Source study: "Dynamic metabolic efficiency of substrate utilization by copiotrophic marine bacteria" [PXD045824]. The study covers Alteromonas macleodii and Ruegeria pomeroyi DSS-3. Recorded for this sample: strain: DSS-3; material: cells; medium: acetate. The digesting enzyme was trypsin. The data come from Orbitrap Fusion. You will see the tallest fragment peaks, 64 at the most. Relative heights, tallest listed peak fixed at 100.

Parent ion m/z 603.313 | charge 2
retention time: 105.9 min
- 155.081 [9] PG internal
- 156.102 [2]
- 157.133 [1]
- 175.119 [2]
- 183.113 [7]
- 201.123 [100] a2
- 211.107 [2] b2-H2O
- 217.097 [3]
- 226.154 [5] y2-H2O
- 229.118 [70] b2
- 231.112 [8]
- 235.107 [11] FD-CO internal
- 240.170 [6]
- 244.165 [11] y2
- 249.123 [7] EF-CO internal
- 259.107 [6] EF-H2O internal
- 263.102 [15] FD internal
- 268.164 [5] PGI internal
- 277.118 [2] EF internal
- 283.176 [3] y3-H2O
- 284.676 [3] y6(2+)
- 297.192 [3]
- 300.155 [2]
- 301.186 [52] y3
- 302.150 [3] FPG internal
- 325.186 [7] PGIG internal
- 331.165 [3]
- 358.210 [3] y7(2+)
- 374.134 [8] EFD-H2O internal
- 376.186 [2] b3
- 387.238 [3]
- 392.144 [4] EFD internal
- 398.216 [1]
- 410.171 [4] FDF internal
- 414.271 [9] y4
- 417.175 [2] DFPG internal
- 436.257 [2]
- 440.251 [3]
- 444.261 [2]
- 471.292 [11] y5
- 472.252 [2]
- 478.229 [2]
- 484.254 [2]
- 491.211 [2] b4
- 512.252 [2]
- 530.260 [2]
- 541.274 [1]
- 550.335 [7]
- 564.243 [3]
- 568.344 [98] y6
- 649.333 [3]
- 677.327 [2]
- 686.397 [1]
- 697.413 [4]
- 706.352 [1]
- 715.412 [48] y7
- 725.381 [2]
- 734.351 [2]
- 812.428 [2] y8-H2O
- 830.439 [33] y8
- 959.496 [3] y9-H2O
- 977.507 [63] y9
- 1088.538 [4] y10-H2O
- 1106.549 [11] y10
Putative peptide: VEFDFPGIGPK
Confidence: 99%
Could also be: none
Elemental formula: C58H84N12O16
Theoretical neutral mass: 1204.6128 Da
Bond coverage: 9 of 10
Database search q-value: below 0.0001
From protein: Saccharopine dehydrogenase (SPO0601, Q5LVU4)
Precursor neutral mass: 1204.611 Da
Residues the ladder does not order: P10-K11